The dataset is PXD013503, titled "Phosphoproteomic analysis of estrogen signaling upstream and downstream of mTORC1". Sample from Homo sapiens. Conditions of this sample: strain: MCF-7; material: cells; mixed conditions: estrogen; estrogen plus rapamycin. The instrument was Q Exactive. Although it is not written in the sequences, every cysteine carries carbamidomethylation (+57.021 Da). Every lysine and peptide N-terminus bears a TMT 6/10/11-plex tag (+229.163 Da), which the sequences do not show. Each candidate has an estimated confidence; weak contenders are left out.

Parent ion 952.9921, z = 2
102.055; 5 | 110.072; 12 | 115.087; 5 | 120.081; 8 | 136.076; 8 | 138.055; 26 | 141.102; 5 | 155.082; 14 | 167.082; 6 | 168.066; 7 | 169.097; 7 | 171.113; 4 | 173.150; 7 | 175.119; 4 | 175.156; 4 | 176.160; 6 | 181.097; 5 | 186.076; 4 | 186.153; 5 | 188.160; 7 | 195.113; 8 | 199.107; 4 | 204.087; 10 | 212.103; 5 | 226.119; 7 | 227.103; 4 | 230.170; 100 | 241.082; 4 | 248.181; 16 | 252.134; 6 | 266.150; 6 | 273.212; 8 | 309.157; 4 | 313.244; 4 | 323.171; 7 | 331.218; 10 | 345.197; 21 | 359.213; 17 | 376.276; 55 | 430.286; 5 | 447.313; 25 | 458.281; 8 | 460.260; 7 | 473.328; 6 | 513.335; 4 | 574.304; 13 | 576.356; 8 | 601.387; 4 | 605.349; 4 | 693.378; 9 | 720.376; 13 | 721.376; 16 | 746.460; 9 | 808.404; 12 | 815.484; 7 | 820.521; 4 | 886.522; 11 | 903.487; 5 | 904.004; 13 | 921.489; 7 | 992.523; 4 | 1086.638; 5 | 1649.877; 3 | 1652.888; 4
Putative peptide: ETNFSLAS(ph)GLEAK, 99%
PTMs: phosphorylation on S8
Molecular formula: C75[13C]8H136N17[15N]2O29P
Explained intensity: 53%
Protein: GDNF family receptor alpha-1 (GFRA1, P56159)
Location: 57-69
Species: Homo sapiens
Observed mass: 1903.970 Da
Residues whose order the peaks leave open: G9-L10
Fragment annotation: tag ion (230.170) | y1 (376.276) | y2 (447.313) | b1 (359.213) | b4 (721.376) | precursor-H3PO4++ (904.004) | b3 (574.304) | b5 (808.404) | y7-H3PO4 (886.522) | a1 (331.218) | a4 (693.378) | y5 (746.460) | imm. F (120.081) | y3 (576.356) | y6-H3PO4 (815.484) | b6 (921.489) | b2 (460.260) | y2-NH3 (430.286) | y9-H3PO4 (1086.638) | imm. E (102.055) | b7 (992.523)